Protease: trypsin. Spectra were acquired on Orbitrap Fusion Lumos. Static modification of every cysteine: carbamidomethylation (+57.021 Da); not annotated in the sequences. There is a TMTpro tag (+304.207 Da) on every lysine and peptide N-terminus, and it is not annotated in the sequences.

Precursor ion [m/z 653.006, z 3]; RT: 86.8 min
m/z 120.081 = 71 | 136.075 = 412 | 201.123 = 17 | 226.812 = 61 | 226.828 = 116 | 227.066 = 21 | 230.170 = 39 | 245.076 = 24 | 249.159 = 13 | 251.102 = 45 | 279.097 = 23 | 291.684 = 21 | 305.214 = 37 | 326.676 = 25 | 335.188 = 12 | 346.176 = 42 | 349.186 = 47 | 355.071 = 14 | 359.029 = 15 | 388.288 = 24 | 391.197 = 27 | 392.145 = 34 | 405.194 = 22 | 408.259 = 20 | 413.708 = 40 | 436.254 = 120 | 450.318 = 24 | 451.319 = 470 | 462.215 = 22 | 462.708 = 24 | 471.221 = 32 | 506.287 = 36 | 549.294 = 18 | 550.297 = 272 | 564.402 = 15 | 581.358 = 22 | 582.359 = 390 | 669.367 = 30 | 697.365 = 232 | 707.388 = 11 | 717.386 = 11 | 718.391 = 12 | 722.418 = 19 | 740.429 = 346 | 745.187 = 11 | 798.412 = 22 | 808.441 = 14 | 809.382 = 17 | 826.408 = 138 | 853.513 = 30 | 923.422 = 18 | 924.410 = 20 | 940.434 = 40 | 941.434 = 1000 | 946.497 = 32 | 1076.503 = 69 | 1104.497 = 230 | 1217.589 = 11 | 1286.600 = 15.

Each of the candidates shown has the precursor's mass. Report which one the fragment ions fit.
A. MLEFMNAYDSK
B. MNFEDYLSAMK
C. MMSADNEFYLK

MNFEDYLSAMK, labeled B.

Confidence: almost certain
Ion assignments:
451.319  y1
582.359  y2
291.684  y2^2
740.429  y4
853.513  y5
436.254  b1
550.297  b2
697.365  b3
826.408  b4
941.434  b5
1104.497  b6
1217.589  b7
722.418  y4-18
809.382  b4-17
923.422  b5-18
924.410  b5-17
1286.600  b8-18
408.259  a1
669.367  a3
798.412  a4
1076.503  a6
201.123  internal-LS
227.066  internal-ED-18
245.076  internal-ED
251.102  internal-DY-28
279.097  internal-DY
392.145  internal-FED
120.081  imm(F)
136.075  imm(Y)
305.214  tag ion